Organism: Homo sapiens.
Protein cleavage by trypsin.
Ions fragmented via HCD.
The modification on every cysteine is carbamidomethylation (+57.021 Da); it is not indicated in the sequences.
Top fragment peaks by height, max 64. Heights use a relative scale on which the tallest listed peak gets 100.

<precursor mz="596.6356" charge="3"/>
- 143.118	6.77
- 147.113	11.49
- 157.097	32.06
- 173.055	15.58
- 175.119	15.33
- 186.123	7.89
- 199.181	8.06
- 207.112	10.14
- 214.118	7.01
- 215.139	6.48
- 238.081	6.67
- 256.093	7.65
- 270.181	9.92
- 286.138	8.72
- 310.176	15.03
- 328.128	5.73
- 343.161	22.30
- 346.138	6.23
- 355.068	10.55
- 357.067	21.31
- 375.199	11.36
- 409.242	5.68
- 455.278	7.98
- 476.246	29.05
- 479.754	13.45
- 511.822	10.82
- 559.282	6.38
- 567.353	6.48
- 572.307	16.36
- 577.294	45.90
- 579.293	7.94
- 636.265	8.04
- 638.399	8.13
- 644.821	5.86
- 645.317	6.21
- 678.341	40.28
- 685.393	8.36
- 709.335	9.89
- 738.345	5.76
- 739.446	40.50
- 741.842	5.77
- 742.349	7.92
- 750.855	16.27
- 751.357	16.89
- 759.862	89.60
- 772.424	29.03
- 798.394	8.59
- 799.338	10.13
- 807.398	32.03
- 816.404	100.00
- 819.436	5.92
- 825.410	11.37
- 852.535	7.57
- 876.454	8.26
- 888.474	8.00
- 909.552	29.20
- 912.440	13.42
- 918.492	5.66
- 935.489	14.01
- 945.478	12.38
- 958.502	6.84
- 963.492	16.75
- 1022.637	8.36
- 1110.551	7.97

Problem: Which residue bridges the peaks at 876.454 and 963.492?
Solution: A residue mass of 87.032, that of serine (S), matches the observed gap of 87.038.

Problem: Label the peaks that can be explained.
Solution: 175.119 (y1 +R); 375.199 (y3 +AE); 476.246 (y4 +T); 577.294 (y5 +T); 678.341 (y6 +T); 825.410 (y7 +F); 912.440 (y8 +S); 644.821 (y11++ +RGY); 709.335 (y12++ +E); 759.862 (y13++ +T); 816.404 (y14++ +L); 157.097 (b1 +(carb)-I); 270.181 (b2 +L); 876.454 (b7); 963.492 (b8 +S); 1110.551 (b9 +F); 807.398 (b14++); 559.282 (y5-H2O); 750.855 (y13-H2O++); 751.357 (y13-NH3++); 945.478 (b8-H2O); 798.394 (b14-H2O++); 935.489 (a8); 215.139 (internal LT); 645.317 (y11++ isotope)

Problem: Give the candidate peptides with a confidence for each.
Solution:
- (carb)-ILTERGYSFTTTAER (confidence 99%)

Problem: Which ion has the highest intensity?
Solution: m/z 816.404 = y14++; the last 14 residues (LTERGYSFTTTAER), charge 2+.

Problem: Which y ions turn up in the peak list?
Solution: y1, y3, y4, y5, y6, y7, y8, y11, y12, y13 and y14.

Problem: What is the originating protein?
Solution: Actin, cytoplasmic 2 (ACTG1, P63261), residues 192 to 206 (not unique: other genes encoding it, 1).

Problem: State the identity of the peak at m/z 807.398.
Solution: For m/z 807.398, the assignment is b14++: the first 14 residues (ILTERGYSFTTTAE), charge 2+.